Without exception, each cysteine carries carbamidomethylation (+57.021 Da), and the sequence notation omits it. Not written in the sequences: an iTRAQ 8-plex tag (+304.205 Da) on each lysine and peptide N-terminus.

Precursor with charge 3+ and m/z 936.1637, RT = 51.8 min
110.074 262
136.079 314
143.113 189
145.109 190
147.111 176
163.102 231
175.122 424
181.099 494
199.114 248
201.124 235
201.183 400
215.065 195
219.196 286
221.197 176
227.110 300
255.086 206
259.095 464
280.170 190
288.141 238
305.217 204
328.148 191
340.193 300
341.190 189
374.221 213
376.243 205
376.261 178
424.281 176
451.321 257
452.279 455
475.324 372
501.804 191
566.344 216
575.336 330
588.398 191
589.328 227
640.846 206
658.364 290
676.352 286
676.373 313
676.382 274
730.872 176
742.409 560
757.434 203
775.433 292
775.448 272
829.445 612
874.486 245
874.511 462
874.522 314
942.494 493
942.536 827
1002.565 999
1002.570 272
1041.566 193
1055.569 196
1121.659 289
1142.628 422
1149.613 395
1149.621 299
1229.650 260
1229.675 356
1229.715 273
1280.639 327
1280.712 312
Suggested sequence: FHSVVQFMPTVSTVLSPEIVER
Confidence: 99%
Elemental formula: C121[13C]7H204N31[15N]O36S
Explained intensity: 37%
Bonds covered: 13 of 21
Measured neutral mass: 2805.469 Da
Order not shown by the fragments: H2-S3, P9-V11, T13-V14, P17-E21
Assignments: [(110.074, "Imm-H"), (175.122, "y1"), (424.281, "a1"), (452.279, "b1"), (640.846, "b8++"), (658.364, "b3-H2O"), (676.373, "b3"), (742.409, "y6"), (757.434, "b4-H2O"), (775.448, "b4"), (829.445, "y7"), (874.511, "b5"), (942.536, "y8"), (1002.565, "b6"), (1142.628, "y10"), (1149.621, "b7"), (1229.675, "y11")]

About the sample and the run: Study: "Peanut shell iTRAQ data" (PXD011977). Sampled organism(s): Arachis hypogaea. Sample conditions: run type: fraction series; material: shell; extract: high-pH reversed-phase peptide fraction; itraq channels: mixed treatment conditions. Cleavage enzyme: trypsin. Acquired on TripleTOF 5600.